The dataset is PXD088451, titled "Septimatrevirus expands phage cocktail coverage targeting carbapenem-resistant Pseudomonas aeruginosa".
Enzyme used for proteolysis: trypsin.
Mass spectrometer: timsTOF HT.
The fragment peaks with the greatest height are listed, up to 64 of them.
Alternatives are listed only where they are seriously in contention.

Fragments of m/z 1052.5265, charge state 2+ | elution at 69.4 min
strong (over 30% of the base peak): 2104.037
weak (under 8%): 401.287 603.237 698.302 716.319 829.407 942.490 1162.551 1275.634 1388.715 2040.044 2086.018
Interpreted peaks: 401.287 is y3 | 603.237 is b6 | 716.319 is b7 | 829.407 is b8 | 942.490 is b9 | 1162.551 is y10 | 1275.634 is y11 | 1388.715 is y12 | 2104.037 is precursor
Possible peptides: {"TGTNNDILLDDNGNM(+15.99)VILR": "90%"}
Modifications: oxidation on M15 | Elemental formula: C86H146N26O33S | Monoisotopic mass: 2103.0266 Da | Precursor mass error: +5.6 ppm | Intensity explained: 92% | Bond coverage: 5 of 18 | Precursor neutral mass: 2103.038 Da